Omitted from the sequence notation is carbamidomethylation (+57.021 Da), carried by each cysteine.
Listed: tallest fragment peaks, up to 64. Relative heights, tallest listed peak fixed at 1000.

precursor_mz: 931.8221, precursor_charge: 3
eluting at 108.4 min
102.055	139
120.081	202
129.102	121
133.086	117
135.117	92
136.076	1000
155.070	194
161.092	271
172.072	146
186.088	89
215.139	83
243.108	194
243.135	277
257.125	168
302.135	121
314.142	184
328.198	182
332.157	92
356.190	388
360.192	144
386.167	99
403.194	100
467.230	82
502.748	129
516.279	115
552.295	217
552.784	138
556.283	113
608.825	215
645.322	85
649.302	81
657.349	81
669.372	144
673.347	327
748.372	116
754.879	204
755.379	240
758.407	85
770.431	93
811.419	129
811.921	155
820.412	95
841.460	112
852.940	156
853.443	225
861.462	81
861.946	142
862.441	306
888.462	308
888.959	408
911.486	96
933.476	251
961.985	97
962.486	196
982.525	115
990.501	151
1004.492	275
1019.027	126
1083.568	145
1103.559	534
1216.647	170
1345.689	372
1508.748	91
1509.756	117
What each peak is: 161.092: y2, 332.157: y4, 403.194: y5, 516.279: y6, 645.322: y7, 758.407: y8, 356.190: b5, 1004.492: b11, 1103.559: b12, 1216.647: b13, 1345.689: b14, 1508.748: b15, 257.125: y3-H2O, 386.167: y5-NH3, 982.525: y10-H2O, 129.102: a2, 328.198: a5, 186.088: GAG internal, 243.108: AGN internal, 302.135: TAE internal, 360.192: PVY internal, 649.302: PVYM(ox)AA internal, 102.055: imm. E, 136.076: imm. Y, 1509.756: b15 M+1
Best hit: VGAGAPVYM(ox)AAVLEYLTAEILELAGNAA
Chance of being right: 0.85
Could also be: none in contention
Modified residues: oxidation on M9
Chemical formula: C126H201N29O40S
Theoretical neutral mass: 2792.4306 Da
Precursor error: +4.9 ppm
Bonds covered: 12 of 27
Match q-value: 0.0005
Termini: one end was not made by the enzyme
Order taken from the database: V1-A5, P6-A11, L16-I20, G25-N26

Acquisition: organism=Homo sapiens. Experimental condition: genotype: PCSK1 and PCSK2 double knockout. The protease used was trypsin. MS used: Orbitrap Exploris 480.